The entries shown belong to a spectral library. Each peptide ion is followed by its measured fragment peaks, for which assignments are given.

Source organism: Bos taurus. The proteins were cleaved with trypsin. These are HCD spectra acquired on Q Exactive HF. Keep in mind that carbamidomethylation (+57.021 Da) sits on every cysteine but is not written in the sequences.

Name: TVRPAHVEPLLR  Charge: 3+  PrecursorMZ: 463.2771
1) mz[110.071] = 47 <H immonium>
2) mz[129.102] = 42
3) mz[136.076] = 35
4) mz[147.113] = 40
5) mz[149.045] = 18
6) mz[173.128] = 14 <a2>
7) mz[175.119] = 35 <y1>
8) mz[187.143] = 12
9) mz[191.117] = 19
10) mz[199.107] = 12
11) mz[201.123] = 14 <b2>
12) mz[212.103] = 13
13) mz[219.112] = 57
14) mz[246.181] = 53
15) mz[249.160] = 15
16) mz[251.102] = 12
17) mz[317.692] = 44
18) mz[318.189] = 18
19) mz[331.690] = 48 <b6^2>
20) mz[341.017] = 32
21) mz[342.018] = 90
22) mz[343.015] = 32
23) mz[359.028] = 38
24) mz[360.029] = 100
25) mz[361.026] = 29
26) mz[430.088] = 96
27) mz[431.086] = 35
28) mz[435.205] = 20
29) mz[498.338] = 75 <y4>
30) mz[525.313] = 34 <b5>
31) mz[627.380] = 26 <y5>
32) mz[648.358] = 12
33) mz[662.368] = 40 <b6>
34) mz[682.338] = 19
35) mz[683.341] = 26
36) mz[715.360] = 14
37) mz[726.449] = 20 <y6>
38) mz[796.425] = 26
39) mz[797.485] = 17
40) mz[829.402] = 12
Match probability: 99%